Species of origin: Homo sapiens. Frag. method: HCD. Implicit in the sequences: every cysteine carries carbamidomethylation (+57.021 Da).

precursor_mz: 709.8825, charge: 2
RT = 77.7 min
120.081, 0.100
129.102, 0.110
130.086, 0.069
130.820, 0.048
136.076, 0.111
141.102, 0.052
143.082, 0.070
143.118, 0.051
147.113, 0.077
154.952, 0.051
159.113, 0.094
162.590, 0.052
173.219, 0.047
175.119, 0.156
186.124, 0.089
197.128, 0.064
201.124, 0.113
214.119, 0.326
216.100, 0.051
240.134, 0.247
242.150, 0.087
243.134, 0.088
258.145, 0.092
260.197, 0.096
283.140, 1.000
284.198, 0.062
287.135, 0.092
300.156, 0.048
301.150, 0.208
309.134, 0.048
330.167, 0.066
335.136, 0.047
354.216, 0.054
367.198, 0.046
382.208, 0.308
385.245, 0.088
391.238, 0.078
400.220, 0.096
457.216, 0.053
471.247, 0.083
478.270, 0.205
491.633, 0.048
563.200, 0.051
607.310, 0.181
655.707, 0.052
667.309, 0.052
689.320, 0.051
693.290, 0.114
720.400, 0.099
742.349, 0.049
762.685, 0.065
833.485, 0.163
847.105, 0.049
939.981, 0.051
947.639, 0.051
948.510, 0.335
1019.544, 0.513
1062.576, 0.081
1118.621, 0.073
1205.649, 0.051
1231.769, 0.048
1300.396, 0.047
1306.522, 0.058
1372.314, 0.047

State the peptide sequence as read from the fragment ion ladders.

The 2+ precursor at m/z 709.8825 corresponds to a neutral mass of 1417.750 Da.

y series (read from the C-terminus; start 19.018, water plus a proton):
y1 147.113: +128.095 = K
y2 260.197: +113.084 = L/I
y3 391.238: +131.041 = M
y4 478.270: +87.032 = S
y5 607.310: +129.040 = E
y6 720.400: +113.090 = L/I
y7 833.485: +113.085 = L/I
y8 948.510: +115.025 = D
y9 1019.544: +71.034 = A
y10 1118.621: +99.077 = V
y11 1205.649: +87.028 = S
Beyond the last y ion, up to the whole peptide (MH+): 213.11 = a gap, perhaps G + R, or N + V

Stepping through the b ions from the N-terminus, beginning from a proton (1.007):
b2 214.119: +213.112 = a gap, perhaps G + R, or N + V
b3 301.150: +87.031 = S
b4 400.220: +99.070 = V

Result: (213.112 Da)SVADLLESMLK, incomplete where a mass is shown. L is written for L/I.

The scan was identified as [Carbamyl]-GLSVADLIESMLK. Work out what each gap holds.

The gap of 213.112 is [Carbamyl]-GL, calculated 213.111.
Total: 1417.749 Da calculated, 1417.750 Da from the precursor.

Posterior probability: 99%
Peak annotations:
y1-18 129.102
y1-17 130.086
y1 147.113
a2 186.124
internal LS 201.124
b2 214.119
internal SVA-18 240.134
internal IE 243.134
internal SVA 258.145
y2 260.197
b3-18 283.140
internal ADL 300.156
b3 301.150
internal IES 330.167
b4-18 382.208
y3 391.238
b4 400.220
internal DLIE 471.247
y4 478.270
y5 607.310
y6 720.400
y7 833.485
y8 948.510
y9 1019.544
y10 1118.621
y11 1205.649